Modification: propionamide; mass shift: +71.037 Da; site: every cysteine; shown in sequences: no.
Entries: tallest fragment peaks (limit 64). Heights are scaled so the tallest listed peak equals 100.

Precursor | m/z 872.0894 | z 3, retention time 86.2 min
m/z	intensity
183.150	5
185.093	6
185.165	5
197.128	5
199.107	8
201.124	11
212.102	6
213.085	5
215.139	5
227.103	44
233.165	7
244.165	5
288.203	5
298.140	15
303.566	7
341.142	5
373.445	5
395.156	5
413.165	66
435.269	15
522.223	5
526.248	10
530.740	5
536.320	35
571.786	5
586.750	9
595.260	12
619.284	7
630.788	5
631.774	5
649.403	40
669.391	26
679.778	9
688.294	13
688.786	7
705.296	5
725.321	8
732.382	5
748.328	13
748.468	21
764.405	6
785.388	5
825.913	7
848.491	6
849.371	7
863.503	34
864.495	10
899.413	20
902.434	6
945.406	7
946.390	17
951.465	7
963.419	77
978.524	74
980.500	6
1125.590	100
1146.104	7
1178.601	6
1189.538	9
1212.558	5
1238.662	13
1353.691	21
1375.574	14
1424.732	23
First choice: KGM[Oxidation]GQTETNPEADLFDDVITFIR picked at isotope +1 [highly likely, 90%]
Mods: oxidation on M3
Elemental formula: C113H177N29O40S
Theoretical neutral mass: 2612.2428 Da
Cleavages seen: 16 of 22
Observed mass: 2613.246 Da (M+1 peak)
Annotated peaks: 288.203 (y_2), 435.269 (y_3), 536.320 (y_4), 649.403 (y_5), 748.468 (y_6), 863.503 (y_7), 978.524 (y_8), 1125.590 (y_9), 1238.662 (y_10), 1353.691 (y_11), 1424.732 (y_12), 825.913 (y_14^2), 619.284 (b_6), 748.328 (b_7), 849.371 (b_8), 963.419 (b_9), 530.740 (b_10^2), 595.260 (b_11^2), 630.788 (b_12^2), 1375.574 (b_13), 688.294 (b_13^2), 945.406 (b_9-H2O), 946.390 (b_9-NH3), 522.223 (b_10-NH3^2), 586.750 (b_11-NH3^2), 679.778 (b_13-NH3^2), 197.128 (int(IT-H2O)), 199.107 (int(PE-CO)), 212.102 (int(NP)), 215.139 (int(IT)), 227.103 (int(PE)), 298.140 (int(PEA)), 341.142 (int(NPE)), 413.165 (int(PEAD)), 526.248 (int(PEADL))

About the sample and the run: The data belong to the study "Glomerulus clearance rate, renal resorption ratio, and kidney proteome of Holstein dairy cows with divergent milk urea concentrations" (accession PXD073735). Sample organism: Bos taurus. Sample conditions: strain: German Holstein; material: kidney cortex and medulla; medium: total mixed ration, 15% crude protein. The peptides come from proteins digested with trypsin. The instrument was Q Exactive HF.